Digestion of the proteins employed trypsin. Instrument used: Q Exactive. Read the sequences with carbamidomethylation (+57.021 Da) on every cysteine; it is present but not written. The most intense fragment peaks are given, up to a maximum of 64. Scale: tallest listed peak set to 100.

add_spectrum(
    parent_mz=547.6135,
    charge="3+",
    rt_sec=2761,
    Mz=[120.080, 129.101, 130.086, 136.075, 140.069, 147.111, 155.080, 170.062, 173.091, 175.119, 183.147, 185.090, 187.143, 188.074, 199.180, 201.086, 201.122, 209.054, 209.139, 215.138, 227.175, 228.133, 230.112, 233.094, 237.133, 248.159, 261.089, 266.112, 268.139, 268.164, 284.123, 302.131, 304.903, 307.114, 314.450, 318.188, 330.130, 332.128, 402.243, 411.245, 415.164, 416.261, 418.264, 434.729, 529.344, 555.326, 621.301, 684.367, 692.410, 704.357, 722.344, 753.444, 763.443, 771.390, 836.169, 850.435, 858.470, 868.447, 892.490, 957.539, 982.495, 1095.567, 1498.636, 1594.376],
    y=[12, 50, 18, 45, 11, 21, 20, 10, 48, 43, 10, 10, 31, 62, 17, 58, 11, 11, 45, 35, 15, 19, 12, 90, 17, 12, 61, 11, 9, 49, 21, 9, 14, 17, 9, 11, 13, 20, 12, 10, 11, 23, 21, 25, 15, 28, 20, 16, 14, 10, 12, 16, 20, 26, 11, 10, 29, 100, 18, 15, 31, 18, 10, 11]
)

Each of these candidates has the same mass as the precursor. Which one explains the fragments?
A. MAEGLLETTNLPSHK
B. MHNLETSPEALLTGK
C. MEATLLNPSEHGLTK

Final answer: C, MEATLLNPSEHGLTK.

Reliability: 99%
Ion assignments: 129.101 is y1-18 | 130.086 is y1-17 | 147.111 is y1 | 201.122 is y4-17^2+ | 233.094 is a2 | 248.159 is y2 | 261.089 is b2 | 284.123 is int EAT-18 | 302.131 is int EAT | 332.128 is b3 | 415.164 is b4-18 | 418.264 is y4 | 434.729 is y8^2+ | 555.326 is y5 | 621.301 is int PSEHGL | 684.367 is y6 | 771.390 is y7 | 850.435 is y8-18 | 868.447 is y8 | 982.495 is y9 | 1095.567 is y10